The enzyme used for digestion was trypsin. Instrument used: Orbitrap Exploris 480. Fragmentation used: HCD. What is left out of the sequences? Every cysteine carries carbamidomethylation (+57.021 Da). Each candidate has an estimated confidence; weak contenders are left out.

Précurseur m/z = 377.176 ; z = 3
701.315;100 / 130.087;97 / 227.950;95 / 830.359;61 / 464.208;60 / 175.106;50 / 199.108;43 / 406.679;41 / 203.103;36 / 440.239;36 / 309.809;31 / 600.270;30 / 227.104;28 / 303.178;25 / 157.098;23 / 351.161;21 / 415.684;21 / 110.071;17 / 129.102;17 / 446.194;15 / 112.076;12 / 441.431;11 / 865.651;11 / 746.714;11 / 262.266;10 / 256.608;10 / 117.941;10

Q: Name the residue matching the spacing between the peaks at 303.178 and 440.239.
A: The separation is 137.061, consistent with histidine (H) at residue mass 137.059.

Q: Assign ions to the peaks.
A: 303.178 (y2), 440.239 (y3), 600.270 (y4), 701.315 (y5), 351.161 (y5²⁺), 830.359 (y6), 415.684 (y6²⁺), 464.208 (y7²⁺), 309.809 (y7³⁺), 203.103 (b2), 406.679 (y6-H2O²⁺), 175.106 (a2), 199.108 (internal TP), 227.104 (internal PE), 110.071 (imm(H))

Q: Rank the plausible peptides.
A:
1. TTPETCHQR (0.90)